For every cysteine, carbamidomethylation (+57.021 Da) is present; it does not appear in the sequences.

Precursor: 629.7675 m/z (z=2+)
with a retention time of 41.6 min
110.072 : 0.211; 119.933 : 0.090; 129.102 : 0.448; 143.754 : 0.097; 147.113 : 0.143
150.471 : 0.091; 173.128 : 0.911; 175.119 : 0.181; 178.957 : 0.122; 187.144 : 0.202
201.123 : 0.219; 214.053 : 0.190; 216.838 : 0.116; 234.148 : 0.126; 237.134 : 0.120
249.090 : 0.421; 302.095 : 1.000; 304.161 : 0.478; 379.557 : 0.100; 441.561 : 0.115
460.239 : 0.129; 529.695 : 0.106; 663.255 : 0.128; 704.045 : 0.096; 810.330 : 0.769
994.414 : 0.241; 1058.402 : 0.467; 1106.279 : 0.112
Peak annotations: 173.13: a2, 175.12: y1, 201.12: b2, 249.09: int TM(ox), 304.16: y2, 663.26: y5, 810.33: y6, 994.41: y8-CH4SO, 1058.40: y8
Proposed peptide: TVTM(ox)FEDDER
Confidence in the match: firm, 99%
Mods: oxidation on M4
Elemental formula: C51H79N13O22S
Calculated monoisotopic mass: 1257.5183 Da
Mass error: +1.7 ppm
Matched intensity: 51%
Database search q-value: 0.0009

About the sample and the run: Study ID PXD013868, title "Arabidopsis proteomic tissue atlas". Material from Arabidopsis thaliana was analysed. Experimental condition: strain: Columbia-0; genotype: wild type. Digestion protease: trypsin. Instrument: Q Exactive HF (fragmentation by HCD).